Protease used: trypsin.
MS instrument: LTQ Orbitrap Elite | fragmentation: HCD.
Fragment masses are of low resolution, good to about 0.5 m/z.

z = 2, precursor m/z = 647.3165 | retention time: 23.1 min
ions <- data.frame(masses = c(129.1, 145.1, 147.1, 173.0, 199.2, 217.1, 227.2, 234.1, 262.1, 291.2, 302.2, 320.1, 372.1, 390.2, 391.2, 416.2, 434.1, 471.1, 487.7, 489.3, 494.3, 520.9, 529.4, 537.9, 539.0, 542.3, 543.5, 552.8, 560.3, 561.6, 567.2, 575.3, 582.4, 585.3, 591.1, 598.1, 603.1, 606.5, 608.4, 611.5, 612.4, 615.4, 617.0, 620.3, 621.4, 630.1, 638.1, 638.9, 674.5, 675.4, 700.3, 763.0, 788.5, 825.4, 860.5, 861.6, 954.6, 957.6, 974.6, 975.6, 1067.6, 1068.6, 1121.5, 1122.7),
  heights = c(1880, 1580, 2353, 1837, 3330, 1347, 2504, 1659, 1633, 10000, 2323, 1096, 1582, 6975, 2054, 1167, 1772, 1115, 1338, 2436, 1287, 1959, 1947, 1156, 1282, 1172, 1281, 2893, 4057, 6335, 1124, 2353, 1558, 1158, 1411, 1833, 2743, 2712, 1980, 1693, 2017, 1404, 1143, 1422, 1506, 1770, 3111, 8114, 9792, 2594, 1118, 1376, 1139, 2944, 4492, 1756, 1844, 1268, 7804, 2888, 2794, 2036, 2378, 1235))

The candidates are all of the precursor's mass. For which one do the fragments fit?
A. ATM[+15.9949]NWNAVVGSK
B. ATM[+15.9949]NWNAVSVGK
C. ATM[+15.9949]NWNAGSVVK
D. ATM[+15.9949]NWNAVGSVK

Select A (ATM[+15.9949]NWNAVVGSK). Matched b and y ions by option: 17 for A, 15 for B, 14 for C and 15 for D.

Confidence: 99%
Peak annotations: 291.2 [y3], 674.5 [y7], 974.6 [y9], 390.2 [y4], 561.6 [y10^2+], 860.5 [y8], 560.3 [y6], 638.1 [precursor-H2O^2+], 975.6 [y9 M+1], 675.4 [y7 M+1], 489.3 [y5], 1121.5 [y10], 147.1 [y1], 302.2 [b3-H2O], 391.2 [y4 M+1], 129.1 [y1-H2O], 173.0 [b2], 434.1 [b4], 861.6 [y8 M+1], 234.1 [y2], 145.1 [a2], 620.3 [b5], 1122.7 [y10 M+1], 416.2 [b4-H2O], 320.1 [b3]